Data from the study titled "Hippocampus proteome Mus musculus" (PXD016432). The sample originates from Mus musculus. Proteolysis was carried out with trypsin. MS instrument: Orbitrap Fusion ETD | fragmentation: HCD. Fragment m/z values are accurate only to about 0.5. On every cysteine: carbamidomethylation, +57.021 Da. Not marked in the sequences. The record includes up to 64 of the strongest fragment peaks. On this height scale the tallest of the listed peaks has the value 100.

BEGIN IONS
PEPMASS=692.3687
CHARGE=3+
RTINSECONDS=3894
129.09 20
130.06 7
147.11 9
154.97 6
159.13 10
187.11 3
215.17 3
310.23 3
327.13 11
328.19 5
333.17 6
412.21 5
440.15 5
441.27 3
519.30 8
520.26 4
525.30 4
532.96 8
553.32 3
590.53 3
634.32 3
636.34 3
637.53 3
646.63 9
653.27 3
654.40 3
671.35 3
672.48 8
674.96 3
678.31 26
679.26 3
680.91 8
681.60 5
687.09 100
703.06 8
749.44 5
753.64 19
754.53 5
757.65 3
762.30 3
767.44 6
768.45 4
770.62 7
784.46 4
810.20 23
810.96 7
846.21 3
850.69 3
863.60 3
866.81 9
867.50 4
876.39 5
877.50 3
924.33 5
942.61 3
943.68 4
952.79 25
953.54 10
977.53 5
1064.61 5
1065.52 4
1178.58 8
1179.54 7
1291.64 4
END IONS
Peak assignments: 129.09 y1-H2O; 147.11 y1; 159.13 Imm-W; 327.13 b3-NH3; 333.17 y2; 519.30 y3; 532.96 y8^2+; 553.32 b5-NH3; 634.32 y4; 646.63 y10^2+; 654.40 b6-NH3; 671.35 b6; 703.06 y11^2+; 753.64 y12^2+; 762.30 y5; 767.44 b7-NH3; 784.46 b7; 810.20 y13^2+; 866.81 y14^2+; 876.39 y6; 877.50 y6 M+1; 952.79 y16^2+; 977.53 y7; 1064.61 y8; 1065.52 y8 M+1; 1178.58 y9; 1179.54 y9 M+1; 1291.64 y10
Best candidate: [Carbamyl]-KGDILTLLNSTNKDWWK (confidence 0.80); or K[Carbamyl]GDILTLLNSTNKDWWK (confidence 0.10)
The doubt is over which residue is modified.
Protein: Spectrin alpha chain, non-erythrocytic 1 (Sptan1, P16546)